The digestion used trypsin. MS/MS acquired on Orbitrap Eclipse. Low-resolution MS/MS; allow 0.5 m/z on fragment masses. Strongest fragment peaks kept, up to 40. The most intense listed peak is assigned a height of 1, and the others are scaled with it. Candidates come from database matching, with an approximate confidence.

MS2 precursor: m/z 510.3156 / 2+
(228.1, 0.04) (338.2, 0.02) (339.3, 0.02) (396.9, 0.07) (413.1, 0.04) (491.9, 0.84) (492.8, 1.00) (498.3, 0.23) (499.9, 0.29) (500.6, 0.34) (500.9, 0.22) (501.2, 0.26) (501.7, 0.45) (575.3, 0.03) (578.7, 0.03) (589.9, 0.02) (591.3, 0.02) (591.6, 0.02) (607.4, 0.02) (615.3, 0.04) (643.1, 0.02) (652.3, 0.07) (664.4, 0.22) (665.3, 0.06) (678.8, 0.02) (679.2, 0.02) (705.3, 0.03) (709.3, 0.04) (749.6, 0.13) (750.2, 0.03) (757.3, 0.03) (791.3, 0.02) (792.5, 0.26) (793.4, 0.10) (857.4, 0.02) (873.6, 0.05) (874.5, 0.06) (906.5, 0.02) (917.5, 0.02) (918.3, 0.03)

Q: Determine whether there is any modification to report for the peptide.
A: None.

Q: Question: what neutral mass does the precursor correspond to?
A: Evaluating 2 × (m/z − 1.00728) gives 1018.617 Da.

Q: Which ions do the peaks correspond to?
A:
607.4	y5
664.4	y6
792.5	y7
396.9	y7²⁺
906.5	y8
228.1	b2
413.1	b4
873.6	b8
338.2	b3-H2O
339.3	b3-NH3
757.3	b7-NH3
501.7	precursor-H2O²⁺
665.3	y6+i
793.4	y7+i

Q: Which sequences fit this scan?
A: INKGFTLVK (99%)

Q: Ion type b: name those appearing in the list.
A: b2, b4 and b8.

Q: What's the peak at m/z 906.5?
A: The ion y8 gives the peak at m/z 906.5; it corresponds to the last 8 residues (NKGFTLVK), charge 1+.

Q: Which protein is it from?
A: General transcription and DNA repair factor IIH subunit SSL1 (SSL1, Q04673), residues 313 to 321.

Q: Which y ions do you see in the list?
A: y5, y6, y7 and y8.